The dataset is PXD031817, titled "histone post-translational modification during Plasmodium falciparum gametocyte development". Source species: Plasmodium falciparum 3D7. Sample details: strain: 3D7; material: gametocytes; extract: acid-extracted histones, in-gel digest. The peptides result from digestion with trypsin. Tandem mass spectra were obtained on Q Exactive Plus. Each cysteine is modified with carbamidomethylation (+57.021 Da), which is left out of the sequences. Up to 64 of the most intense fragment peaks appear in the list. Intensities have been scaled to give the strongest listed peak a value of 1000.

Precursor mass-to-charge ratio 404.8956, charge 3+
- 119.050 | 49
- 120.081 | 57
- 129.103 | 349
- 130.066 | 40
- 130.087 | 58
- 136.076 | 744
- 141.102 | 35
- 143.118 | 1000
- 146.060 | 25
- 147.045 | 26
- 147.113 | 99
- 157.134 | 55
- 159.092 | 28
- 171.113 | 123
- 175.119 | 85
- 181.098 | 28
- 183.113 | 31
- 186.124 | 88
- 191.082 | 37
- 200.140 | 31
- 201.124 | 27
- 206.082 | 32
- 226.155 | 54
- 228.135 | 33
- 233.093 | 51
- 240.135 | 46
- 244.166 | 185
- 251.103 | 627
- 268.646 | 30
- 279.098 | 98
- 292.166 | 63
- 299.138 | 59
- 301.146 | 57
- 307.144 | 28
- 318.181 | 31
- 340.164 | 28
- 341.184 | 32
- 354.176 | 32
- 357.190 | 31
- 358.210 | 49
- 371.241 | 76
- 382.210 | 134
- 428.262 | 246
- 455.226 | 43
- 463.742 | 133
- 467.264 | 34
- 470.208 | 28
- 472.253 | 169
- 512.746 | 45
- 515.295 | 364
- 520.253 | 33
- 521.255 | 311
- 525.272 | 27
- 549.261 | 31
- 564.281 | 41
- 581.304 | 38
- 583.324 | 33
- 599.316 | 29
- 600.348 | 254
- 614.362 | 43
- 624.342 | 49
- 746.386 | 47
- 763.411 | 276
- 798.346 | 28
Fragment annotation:
ion	m/z
y1	175.119
y3²⁺	186.124
b2-H2O	240.135
b6-NH3²⁺	341.184
b3-H2O	354.176
y3	371.241
y4	428.262
b4-H2O	467.264
y5	515.295
b5-H2O	581.304
b5	599.316
y6	614.362
Assignment: EKNLNVSGPVR
Confidence: very strong, 99%
Mods: none
Elemental formula: C51H89N17O17
Precursor mass error: +2.3 ppm
Bonds covered: 5 of 10
Source protein: Small ribosomal subunit protein uS10 (PF3D7_1003500, Q8IK02)
Location: 44-54
Protein's organism: Plasmodium falciparum
Observed mass: 1211.665 Da
Probable second peptide in the scan: GLDYYKNNPK, charge 3, m/z 404.54; its peaks: y1 147.113, b2 171.113, y2 244.166, y3 358.210, y4 472.253, y5 600.348, y6 763.411